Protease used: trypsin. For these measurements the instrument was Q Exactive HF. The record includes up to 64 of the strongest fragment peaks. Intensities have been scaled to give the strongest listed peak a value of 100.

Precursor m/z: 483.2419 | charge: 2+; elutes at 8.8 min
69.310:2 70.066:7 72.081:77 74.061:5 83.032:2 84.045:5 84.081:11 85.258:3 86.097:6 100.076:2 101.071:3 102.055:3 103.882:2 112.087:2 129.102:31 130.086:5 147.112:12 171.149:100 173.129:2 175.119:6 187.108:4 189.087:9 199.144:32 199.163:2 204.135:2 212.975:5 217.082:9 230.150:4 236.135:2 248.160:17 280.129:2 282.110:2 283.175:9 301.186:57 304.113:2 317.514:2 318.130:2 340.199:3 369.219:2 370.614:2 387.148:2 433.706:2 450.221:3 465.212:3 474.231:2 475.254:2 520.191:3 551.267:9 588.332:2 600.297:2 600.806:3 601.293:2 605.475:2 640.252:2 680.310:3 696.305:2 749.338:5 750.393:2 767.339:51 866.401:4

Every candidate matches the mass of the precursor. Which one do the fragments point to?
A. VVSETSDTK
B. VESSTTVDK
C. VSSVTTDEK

The answer is A. Matches (b and y ions) = 9 for A, 3 for B and 4 for C.

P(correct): 0.99
Identified fragments: 171.149 = a2; 72.081 = V immonium; 767.339 = y7; 199.144 = b2; 129.102 = y1-18; 248.160 = y2; 147.112 = y1; 84.081 = K-17 immonium; 551.267 = y5; 189.087 = int TS; 217.082 = int SE; 130.086 = y1-17; 84.045 = E-18 immonium; 74.061 = T immonium; 749.338 = y7-18; 230.150 = y2-18; 187.108 = int VS; 866.401 = y8; 680.310 = y6; 102.055 = E immonium; 450.221 = y4; 474.231 = precursor-18^2; 304.113 = int TSD; 433.706 = y8^2; 318.130 = int SET